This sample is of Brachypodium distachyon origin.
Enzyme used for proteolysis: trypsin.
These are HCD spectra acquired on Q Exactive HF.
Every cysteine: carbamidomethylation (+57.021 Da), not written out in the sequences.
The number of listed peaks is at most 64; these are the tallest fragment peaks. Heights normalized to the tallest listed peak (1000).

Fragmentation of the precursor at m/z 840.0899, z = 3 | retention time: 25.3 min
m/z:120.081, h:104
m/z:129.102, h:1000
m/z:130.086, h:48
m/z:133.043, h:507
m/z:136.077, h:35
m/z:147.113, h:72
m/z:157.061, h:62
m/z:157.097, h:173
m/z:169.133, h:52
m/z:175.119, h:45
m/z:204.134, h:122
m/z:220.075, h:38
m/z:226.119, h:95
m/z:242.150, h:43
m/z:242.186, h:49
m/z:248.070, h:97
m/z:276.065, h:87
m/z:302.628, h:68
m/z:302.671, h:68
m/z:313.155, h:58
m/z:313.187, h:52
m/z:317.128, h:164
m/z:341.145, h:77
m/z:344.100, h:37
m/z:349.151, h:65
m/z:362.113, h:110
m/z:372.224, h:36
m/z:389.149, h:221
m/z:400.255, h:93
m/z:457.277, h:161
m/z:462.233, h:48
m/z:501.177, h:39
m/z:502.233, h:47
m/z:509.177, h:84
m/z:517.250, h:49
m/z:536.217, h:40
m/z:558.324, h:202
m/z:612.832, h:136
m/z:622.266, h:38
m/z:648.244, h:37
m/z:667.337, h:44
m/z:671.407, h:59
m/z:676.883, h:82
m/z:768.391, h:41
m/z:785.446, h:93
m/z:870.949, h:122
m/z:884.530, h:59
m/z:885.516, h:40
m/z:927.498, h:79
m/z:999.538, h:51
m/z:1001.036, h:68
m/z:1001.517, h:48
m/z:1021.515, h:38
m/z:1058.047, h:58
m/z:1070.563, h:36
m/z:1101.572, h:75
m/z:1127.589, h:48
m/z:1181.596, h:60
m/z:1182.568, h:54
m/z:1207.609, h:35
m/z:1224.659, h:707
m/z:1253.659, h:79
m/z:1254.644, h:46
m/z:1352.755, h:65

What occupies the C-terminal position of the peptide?
Lysine, K.

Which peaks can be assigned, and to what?
147.11 (y1); 204.13 (y2); 400.26 (y4); 457.28 (y5); 558.32 (y6); 671.41 (y7); 785.45 (y8); 884.53 (y9); 999.54 (y10); 1224.66 (y13); 612.83 (y13^2); 1352.76 (y14); 676.88 (y14^2); 870.95 (y17^2); 927.50 (y18^2); 1001.04 (y19^2); 1058.05 (y20^2); 1101.57 (y21^2); 1181.60 (y22^2); 157.10 (b2); 317.13 (b3); 130.09 (y1-17); 501.18 (b5-17); 648.24 (b6-17); 129.10 (a2); 220.08 (internal-CS-28); 226.12 (internal-PGA); 242.19 (internal-LK); 248.07 (internal-CS); 276.07 (internal-CD); 341.15 (internal-PGAD); 344.10 (internal-CSN-18); 349.15 (internal-SNF); 362.11 (internal-CSN); 389.15 (internal-LCD); 462.23 (internal-SNFL); 502.23 (internal-LCDL); 536.22 (internal-FLCD); 120.08 (F immonium); 133.04 (C(cam) immonium)

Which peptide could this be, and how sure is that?
1. GVCSNFLCDLKPGADVNITGPVGK (0.99)

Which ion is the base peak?
The m/z 129.102 peak is a2, meaning the first 2 residues (GV), charge 1+, minus CO.

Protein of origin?
Ferredoxin--NADP reductase, chloroplastic (LOC100844703, I1H1Z5), residues 182 to 205.